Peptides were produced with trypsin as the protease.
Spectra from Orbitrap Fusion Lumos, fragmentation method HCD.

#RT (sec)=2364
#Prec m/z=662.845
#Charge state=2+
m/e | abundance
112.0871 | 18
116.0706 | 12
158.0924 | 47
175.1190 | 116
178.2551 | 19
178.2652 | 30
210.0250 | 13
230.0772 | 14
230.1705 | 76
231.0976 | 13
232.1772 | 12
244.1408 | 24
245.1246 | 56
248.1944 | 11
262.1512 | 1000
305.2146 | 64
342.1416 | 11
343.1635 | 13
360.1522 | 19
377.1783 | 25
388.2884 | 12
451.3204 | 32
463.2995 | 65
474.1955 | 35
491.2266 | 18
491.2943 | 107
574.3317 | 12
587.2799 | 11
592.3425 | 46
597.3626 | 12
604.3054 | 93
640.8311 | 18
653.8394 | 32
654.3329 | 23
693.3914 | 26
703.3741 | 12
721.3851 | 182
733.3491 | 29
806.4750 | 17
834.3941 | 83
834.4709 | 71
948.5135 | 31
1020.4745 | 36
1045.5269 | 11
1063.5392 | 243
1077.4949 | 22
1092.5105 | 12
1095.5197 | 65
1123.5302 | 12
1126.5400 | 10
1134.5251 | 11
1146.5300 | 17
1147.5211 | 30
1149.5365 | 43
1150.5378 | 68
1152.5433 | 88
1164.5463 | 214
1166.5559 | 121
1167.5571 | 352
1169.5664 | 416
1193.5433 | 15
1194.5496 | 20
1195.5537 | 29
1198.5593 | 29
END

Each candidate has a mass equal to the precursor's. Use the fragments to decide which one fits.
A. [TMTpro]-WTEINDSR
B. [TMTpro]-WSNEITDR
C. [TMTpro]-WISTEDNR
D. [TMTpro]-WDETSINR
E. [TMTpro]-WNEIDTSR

Option: A; peptide: [TMTpro]-WTEINDSR. The number of matched b and y ions is 13 for A, 3 for B, 3 for C, 3 for D and 5 for E.

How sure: secure
Matched peaks: y1 +R 175.12; y2 +S 262.15; y3 +D 377.18; y4 +N 491.23; y5 +I 604.31; y6 +E 733.35; y7 +T 834.39; b1 +[TMTpro]-W 491.29; b2 +T 592.34; b3 +E 721.39; b4 +I 834.47; b5 +N 948.51; b6 +D 1063.54; y1-17 158.09; y2-18 244.14; y2-17 245.12; y3-17 360.15; y4-17 474.20; y5-17 587.28; b2-18 574.33; b3-18 703.37; b6-18 1045.53; a1 463.30; a3 693.39; a4 806.48; precursor-18^2 653.84; precursor-17^2 654.33; int(ND) 230.08; int(TE) 231.10; int(IND) 343.16; imm. R-17 112.09; tag ion 305.21